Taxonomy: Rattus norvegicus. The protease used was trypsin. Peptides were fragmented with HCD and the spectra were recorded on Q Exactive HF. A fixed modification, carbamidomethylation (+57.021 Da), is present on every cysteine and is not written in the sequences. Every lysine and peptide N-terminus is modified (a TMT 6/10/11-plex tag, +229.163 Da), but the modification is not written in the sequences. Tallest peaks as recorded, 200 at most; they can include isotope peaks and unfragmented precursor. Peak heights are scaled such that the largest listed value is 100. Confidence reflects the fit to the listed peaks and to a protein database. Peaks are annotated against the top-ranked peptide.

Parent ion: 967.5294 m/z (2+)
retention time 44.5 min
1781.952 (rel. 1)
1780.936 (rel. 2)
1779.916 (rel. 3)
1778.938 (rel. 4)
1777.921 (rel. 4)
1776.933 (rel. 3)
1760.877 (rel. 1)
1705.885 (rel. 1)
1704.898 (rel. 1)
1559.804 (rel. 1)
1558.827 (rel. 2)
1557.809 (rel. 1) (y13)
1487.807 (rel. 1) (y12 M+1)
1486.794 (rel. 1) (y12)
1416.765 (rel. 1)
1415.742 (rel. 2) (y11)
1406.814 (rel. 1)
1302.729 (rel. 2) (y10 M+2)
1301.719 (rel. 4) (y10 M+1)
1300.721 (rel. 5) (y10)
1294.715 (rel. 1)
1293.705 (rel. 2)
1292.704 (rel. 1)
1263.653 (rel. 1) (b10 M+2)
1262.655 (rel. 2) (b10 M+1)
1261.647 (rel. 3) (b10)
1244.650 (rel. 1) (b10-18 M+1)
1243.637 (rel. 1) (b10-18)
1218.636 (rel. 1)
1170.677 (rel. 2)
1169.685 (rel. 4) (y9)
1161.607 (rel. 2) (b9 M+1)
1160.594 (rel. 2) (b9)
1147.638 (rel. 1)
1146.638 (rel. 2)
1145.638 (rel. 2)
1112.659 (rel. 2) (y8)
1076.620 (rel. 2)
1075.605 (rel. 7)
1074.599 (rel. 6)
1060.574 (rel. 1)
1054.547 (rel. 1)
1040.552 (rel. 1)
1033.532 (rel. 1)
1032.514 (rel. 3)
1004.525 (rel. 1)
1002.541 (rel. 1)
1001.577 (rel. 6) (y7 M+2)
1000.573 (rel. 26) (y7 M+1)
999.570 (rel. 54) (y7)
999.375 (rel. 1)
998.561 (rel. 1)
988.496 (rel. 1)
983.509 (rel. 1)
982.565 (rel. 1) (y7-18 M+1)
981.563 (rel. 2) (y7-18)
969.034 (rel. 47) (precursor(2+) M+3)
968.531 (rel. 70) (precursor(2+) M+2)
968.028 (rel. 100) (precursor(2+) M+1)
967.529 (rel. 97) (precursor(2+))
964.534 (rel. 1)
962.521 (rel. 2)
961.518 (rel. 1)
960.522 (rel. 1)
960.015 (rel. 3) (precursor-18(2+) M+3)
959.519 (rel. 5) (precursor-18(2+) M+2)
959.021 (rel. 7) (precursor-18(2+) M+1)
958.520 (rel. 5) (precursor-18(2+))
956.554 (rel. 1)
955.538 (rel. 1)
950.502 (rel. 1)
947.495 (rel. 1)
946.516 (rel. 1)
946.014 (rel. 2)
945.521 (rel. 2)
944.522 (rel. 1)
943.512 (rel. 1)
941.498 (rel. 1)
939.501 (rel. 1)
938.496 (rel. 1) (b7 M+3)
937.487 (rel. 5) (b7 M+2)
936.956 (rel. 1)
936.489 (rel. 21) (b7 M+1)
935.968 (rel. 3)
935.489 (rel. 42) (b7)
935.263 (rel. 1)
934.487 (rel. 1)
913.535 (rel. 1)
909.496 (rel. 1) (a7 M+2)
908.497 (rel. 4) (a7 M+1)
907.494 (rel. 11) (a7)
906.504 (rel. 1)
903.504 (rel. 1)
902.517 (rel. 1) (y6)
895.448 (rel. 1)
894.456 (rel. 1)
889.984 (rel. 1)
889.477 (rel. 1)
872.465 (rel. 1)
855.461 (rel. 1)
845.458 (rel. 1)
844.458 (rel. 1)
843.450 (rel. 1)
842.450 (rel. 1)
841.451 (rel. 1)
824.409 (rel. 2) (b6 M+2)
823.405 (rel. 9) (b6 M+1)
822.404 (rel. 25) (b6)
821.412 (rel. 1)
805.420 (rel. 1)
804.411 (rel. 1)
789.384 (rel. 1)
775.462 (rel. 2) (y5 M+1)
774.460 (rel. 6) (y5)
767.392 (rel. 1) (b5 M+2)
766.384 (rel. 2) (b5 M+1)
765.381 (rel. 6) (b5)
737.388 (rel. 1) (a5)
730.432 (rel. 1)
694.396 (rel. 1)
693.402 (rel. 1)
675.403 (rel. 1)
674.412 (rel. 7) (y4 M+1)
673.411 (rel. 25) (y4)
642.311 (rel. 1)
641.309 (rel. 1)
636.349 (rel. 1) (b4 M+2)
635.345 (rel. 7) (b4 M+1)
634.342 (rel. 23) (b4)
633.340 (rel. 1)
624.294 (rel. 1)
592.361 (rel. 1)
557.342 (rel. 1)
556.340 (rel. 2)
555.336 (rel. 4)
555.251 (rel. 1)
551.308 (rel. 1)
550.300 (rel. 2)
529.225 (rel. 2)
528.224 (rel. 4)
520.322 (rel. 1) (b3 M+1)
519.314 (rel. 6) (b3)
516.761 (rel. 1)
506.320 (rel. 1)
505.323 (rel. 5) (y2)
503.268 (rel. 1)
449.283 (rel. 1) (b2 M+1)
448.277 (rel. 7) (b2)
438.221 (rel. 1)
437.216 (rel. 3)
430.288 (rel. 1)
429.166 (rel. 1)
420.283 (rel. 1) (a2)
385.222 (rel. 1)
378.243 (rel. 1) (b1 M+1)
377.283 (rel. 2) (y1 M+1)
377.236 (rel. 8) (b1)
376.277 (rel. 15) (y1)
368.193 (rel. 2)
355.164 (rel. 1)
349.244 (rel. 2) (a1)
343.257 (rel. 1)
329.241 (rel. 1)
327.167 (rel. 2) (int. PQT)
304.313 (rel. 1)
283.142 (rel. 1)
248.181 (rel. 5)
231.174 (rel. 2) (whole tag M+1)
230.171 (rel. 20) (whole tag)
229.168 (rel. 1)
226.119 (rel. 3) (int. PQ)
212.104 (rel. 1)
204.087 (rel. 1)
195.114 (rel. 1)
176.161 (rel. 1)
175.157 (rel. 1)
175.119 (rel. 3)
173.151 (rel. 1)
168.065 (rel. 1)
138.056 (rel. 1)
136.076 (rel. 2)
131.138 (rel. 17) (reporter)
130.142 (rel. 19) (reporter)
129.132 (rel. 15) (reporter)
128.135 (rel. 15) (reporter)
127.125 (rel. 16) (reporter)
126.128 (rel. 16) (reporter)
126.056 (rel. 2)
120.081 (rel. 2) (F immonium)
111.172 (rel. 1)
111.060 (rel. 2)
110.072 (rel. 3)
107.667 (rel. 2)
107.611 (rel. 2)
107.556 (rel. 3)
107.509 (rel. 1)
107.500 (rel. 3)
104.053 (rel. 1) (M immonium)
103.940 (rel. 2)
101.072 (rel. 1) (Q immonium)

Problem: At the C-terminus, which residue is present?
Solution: K, that is, lysine.

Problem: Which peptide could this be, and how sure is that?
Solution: FAADMGIPQTPAEK 0.99

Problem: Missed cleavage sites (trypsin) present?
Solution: The peptide contains none.